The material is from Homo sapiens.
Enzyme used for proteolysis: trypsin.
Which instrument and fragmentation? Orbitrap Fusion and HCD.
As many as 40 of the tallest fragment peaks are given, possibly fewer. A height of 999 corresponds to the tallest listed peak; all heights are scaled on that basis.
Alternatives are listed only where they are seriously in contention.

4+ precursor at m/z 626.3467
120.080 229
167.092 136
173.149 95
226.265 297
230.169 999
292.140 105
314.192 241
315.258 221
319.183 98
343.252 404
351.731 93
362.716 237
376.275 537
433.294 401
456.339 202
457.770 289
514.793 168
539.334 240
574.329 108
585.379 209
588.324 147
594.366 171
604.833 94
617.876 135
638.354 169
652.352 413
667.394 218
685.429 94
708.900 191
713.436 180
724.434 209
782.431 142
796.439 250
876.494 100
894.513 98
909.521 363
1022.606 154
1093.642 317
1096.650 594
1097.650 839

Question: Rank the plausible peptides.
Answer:
1. [TMT6plex]-DK[TMT6plex]PDNFQLFQSPH[Carbamidomethyl]GK[TMT6plex] (prob. 0.90)

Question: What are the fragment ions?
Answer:
immonium F	120.080
whole tag	230.169
y3^2	314.192
b2^2	351.731
y4^2	362.716
y1	376.275
y2	433.294
b4^2	457.770
b5^2	514.793
b6^2	588.324
b7^2	652.352
b2-17	685.429
b8^2	708.900
y4	724.434
b9^2	782.431

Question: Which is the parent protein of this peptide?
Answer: Serotransferrin (TF, Q29443, Bos taurus), residues 300 to 314.

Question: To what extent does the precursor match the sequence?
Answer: -2.3 ppm, based on a calculated m/z of 626.3482.

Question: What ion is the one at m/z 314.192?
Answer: The ion y3^2 gives the peak at m/z 314.192; it corresponds to the last 3 residues (HGK), charge 2+.

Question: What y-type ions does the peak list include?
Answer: y1, y2, y3 and y4.